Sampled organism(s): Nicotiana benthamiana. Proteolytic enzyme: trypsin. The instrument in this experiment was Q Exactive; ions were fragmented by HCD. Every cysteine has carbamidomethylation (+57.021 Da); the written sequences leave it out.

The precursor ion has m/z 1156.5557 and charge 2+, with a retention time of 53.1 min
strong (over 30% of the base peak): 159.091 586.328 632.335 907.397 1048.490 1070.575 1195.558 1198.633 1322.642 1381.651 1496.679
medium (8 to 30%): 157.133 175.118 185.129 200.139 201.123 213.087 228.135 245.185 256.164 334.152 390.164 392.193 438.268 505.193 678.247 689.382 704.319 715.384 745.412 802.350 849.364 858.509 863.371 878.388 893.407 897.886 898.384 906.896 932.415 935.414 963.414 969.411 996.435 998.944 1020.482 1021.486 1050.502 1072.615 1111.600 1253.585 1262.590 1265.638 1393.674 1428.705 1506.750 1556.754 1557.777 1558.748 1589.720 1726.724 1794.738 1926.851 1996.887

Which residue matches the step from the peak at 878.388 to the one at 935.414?
Peak-to-peak difference 57.026; matches glycine (G), residue mass 57.021.

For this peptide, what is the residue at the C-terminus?
Leucine or isoleucine, i.e. L/I.

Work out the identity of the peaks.
y2: 245.185
b2: 200.139
b6: 704.319
b8: 878.388
b9: 935.414
b10: 1048.490
b11: 1195.558
b12: 1381.651
b13: 1496.679
b15^2+: 863.371
b16^2+: 906.896
b18: 1996.887
b18^2+: 998.944
b16-18: 1794.738
b16-18^2+: 897.886
b16-17^2+: 898.384
internal LAA: 256.164
internal PYE: 390.164
internal PYED: 505.193
Imm-W: 159.091
b16^2+ 13C: 907.397

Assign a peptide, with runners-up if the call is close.
* KAPYEDSSGIFWDNDSLAALL - 99%

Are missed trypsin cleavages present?
The chain stayed uncut after K1, which makes 1.

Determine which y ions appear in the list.
y2.

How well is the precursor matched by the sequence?
Expected m/z 1156.5577; deviation -1.7 ppm.